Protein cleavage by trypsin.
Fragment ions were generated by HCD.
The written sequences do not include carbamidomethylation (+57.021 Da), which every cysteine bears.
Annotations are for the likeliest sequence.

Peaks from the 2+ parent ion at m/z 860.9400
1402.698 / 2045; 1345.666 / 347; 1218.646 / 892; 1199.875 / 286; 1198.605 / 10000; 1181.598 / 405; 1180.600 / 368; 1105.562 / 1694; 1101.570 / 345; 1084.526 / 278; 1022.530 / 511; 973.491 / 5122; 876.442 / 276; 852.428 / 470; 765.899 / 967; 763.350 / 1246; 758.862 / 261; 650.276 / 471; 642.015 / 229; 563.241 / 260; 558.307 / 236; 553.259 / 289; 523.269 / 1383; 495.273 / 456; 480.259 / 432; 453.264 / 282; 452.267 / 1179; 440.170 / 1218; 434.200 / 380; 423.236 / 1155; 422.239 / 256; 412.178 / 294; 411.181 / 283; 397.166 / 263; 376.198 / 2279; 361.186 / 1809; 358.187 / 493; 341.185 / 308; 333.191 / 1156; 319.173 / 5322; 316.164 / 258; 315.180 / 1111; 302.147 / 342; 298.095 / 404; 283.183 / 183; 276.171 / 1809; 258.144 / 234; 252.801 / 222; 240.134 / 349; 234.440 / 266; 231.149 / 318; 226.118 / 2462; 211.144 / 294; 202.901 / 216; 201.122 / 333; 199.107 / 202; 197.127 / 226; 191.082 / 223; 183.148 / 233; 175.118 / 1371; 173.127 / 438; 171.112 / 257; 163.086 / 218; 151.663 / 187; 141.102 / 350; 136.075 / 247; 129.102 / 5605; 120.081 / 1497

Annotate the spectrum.
m/z 1198.605: y11
m/z 319.173: b2
m/z 973.491: y9
m/z 226.118: internal PQ
m/z 376.198: b3
m/z 1402.698: b12
m/z 120.081: F immonium
m/z 523.269: b4
m/z 175.118: y1
m/z 763.350: y7
m/z 333.191: internal KGF
m/z 765.899: y14²⁺
m/z 358.187: b3-H2O
m/z 650.276: y6
m/z 852.428: precursor-NH3²⁺
m/z 495.273: a4
m/z 173.127: internal LS-CO
m/z 1181.598: y11-NH3
m/z 434.200: y4
m/z 1180.600: y11-H2O
m/z 1345.666: y12
m/z 1101.570: y10
m/z 302.147: b2-NH3
m/z 201.122: internal LS
m/z 211.144: internal PI
m/z 1084.526: y10-NH3
m/z 876.442: y8
m/z 563.241: y5
m/z 183.148: internal PI-CO
m/z 191.082: b1
m/z 163.086: a1

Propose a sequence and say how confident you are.
(+43.01)-FKGFPQPILSEDGSR
ID confidence: confident, 99%
Other possibilities: n/a

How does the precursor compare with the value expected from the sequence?
Calculated m/z 860.9363 implies an error of +4.3 ppm.

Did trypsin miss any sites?
Uncut after K2; total 1.

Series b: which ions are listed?
b1, b2, b3, b4 and b12.